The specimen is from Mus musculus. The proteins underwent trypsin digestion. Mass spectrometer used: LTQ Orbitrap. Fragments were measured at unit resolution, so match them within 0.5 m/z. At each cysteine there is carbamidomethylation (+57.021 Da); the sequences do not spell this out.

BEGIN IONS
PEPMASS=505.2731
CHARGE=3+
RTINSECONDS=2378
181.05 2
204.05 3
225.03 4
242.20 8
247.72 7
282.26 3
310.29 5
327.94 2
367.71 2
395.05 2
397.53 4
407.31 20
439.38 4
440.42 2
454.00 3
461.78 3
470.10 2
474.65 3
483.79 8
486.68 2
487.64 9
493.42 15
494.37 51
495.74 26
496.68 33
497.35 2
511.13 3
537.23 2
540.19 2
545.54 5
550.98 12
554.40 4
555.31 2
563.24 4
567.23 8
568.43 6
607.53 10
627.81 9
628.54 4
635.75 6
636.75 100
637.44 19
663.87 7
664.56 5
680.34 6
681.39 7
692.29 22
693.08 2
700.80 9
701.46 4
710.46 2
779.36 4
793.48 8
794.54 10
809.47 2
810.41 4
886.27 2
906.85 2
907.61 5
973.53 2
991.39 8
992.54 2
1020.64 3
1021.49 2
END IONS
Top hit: IQFK[+6.0201]PDDGISPER[+6.0201], 0.99
Mods: a heavy SILAC label on K4 and a heavy SILAC label on R13
Monoisotopic mass: 1512.7975 Da
Mass error: -0.0 ppm
Matched intensity: 50%
Cleavages seen: 8 of 12
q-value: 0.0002
Precursor neutral mass: 1512.797 Da
Residues whose order the peaks leave open: F3-K4, P5-D7, E12-R13
Peak assignments:
- 636.75: y11^2
- 494.37: y4
- 496.68: y9^2
- 407.31: y3
- 607.53: y5
- 700.80: y12^2
- 627.81: y11-H2O^2
- 242.20: b2
- 247.72: y4^2
- 310.29: y2
- 664.56: y6
- 907.61: b8
- 1020.64: b9
- 973.53: y9-H2O
- 1021.49: b9 iso1